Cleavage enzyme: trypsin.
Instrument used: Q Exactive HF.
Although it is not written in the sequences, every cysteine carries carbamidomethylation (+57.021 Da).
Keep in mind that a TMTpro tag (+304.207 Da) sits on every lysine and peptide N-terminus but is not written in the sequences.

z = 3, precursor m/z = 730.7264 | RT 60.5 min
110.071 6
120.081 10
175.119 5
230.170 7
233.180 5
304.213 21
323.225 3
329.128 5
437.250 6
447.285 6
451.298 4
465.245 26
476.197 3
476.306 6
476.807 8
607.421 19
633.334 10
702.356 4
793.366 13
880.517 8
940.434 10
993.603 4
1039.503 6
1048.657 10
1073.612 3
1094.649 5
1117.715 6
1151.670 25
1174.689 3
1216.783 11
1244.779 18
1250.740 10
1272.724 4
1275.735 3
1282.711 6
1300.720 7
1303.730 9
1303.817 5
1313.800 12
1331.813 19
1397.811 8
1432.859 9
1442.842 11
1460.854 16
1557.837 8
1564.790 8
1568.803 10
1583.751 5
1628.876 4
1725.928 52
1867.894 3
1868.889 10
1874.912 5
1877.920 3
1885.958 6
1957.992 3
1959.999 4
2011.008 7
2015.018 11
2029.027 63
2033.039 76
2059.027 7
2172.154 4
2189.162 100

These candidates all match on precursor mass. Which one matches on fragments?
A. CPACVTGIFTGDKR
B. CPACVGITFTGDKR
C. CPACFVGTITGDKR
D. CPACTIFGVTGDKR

Answer: C

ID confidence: 99%
Fragment assignments:
imm. F	120.081
y1	175.119
y2²⁺	304.213
internal PAC	329.128
a1	437.250
b1	465.245
internal PACF	476.197
y2	607.421
b3	633.334
b4	793.366
y5	880.517
b5	940.434
y6	993.603
b6	1039.503
y7	1094.649
y8	1151.670
y9	1250.740
y10	1397.811
y11	1557.837
b12	1583.751
y12	1628.876
y13	1725.928